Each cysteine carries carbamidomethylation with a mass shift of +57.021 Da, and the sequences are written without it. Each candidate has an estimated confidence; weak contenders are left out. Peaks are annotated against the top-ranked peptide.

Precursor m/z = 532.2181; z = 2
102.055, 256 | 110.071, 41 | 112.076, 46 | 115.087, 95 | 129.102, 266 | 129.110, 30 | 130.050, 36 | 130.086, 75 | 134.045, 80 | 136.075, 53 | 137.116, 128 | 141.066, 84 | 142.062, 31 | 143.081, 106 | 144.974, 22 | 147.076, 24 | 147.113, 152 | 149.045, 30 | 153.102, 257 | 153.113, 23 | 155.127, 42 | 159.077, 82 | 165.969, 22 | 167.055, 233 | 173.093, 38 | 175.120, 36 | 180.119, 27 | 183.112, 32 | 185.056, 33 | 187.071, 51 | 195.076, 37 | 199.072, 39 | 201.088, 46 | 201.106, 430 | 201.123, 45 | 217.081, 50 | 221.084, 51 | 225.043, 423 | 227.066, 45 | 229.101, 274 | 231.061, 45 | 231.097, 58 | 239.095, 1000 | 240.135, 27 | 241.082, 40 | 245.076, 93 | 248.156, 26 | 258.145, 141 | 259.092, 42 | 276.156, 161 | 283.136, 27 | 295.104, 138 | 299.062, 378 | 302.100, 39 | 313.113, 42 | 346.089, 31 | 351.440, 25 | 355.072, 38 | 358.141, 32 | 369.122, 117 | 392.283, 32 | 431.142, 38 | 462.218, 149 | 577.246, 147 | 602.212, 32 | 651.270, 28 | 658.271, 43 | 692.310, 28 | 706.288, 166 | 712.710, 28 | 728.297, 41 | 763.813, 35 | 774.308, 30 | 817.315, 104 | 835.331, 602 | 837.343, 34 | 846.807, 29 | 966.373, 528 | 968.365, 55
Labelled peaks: y(1) 147.113, y(2) 276.156, y(4) 462.218, y(5) 577.246, y(6) 706.288, y(7) 835.331, y(8) 966.373, b(2) 229.101, b(3) 358.141, b(5) 602.212, y(1)-18 129.102, y(1)-17 130.086, y(2)-18 258.145, y(7)-18 817.315, a(2) 201.106, EDG internal 302.100, EEDG internal 431.142, immonium E 102.055
Plausible peptides: {"PMEEDGEEK": "almost certain, 99%"}
Elemental formula: C42H66N10O20S | Calculated monoisotopic mass: 1062.4176 Da | Intensity explained: 42% | Protein: Interleukin enhancer-binding factor 3 (ILF3, Q12906) | Residues: 373-381 | Protein's organism: Homo sapiens | Neutral mass: 1062.422 Da

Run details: Source organism: Homo sapiens. Conditions of this sample: material: prostate tissue, FFPE radical prostatectomy; extract: whole cell protein extract, FASP digest; method: super-SILAC spike-in, SAX fractionation, Q Exactive. The digest was prepared with trypsin. Fragmentation method: HCD.